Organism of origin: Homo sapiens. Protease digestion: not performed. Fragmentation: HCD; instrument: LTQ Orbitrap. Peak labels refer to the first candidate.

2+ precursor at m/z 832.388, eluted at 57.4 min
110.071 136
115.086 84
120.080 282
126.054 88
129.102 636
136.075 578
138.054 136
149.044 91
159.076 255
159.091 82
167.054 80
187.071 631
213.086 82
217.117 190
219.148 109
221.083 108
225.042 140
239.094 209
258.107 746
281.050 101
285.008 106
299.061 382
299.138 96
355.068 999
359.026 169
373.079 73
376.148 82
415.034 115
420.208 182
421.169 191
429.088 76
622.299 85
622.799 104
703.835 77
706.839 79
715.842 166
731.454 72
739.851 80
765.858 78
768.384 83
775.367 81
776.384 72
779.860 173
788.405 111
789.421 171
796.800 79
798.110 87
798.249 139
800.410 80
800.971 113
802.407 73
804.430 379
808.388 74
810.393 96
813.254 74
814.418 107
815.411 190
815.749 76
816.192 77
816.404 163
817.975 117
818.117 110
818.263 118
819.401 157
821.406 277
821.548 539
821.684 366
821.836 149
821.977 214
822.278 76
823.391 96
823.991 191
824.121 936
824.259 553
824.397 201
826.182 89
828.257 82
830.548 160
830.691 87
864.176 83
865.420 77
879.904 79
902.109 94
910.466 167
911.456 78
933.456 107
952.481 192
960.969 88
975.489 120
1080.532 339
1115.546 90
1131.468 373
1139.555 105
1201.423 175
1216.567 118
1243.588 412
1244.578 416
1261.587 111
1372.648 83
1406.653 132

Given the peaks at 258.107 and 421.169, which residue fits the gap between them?
With a residue mass of 163.063, tyrosine (Y) matches the gap of 163.062.

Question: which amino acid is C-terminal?
S = serine.

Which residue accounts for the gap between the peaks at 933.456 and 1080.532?
Gap 147.076: phenylalanine (F), residue mass 147.068.

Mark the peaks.
imm F: 120.080
imm Y: 136.075
a2: 159.076
b2: 187.071
b3: 258.107
y4: 420.208
b4: 421.169
y10++: 622.299
y10++ iso1: 622.799
y11++: 703.835
y13-H2O++: 765.858
b13++: 779.860
y8: 933.456
y9: 1080.532
b9: 1131.468
y10: 1243.588
b11: 1372.648
y11: 1406.653

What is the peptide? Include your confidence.
* DAAYYFERDIKGES (0.90)

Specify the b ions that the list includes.
b2, b3, b4, b9, b11 and b13.

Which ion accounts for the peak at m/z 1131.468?
Ion: b9. m/z: 1131.468. Corresponds to the first 9 residues (DAAYYFERD), charge 1+.

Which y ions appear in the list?
y4, y8, y9, y10 and y11.